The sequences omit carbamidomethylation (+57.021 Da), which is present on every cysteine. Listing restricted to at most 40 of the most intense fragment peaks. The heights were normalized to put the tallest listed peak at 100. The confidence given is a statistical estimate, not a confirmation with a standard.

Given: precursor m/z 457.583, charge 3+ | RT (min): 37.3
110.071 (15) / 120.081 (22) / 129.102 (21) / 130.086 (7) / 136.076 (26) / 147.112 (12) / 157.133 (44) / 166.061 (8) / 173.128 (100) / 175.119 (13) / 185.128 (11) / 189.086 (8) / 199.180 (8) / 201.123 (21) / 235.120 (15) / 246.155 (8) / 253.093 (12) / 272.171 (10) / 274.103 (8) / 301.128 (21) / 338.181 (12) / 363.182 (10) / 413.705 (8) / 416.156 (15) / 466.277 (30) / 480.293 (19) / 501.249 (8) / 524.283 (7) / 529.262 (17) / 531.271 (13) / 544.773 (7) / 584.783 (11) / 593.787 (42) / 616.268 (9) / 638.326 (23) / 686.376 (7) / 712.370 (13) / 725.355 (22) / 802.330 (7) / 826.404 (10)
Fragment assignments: y_1 147.11; y_4 480.29; b_4 531.27; y_1-H2O 129.10; y_1-NH3 130.09; Imm-H 110.07; Imm-F 120.08
Best hit: RM(ox)LNFNVPHVK (prob. 0.90)
Mods: oxidation on M2
Cleavages seen: 3 of 10
Neutral mass: 1369.727 Da
Likely interfering peptide: SLYHDITGDTSGDYRK, charge 4, m/z 457.72; its peaks: b_2 201.12; y_3 466.28; b_4 501.25; b_5 616.27; y_5 638.33; y_6 725.36; y_7 826.40

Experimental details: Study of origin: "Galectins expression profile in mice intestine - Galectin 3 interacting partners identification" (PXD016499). Organism of origin: Mus musculus. Sample conditions: strain: C57BL/6; material: jejunum enterocytes. enzyme=trypsin. Fragmented by HCD.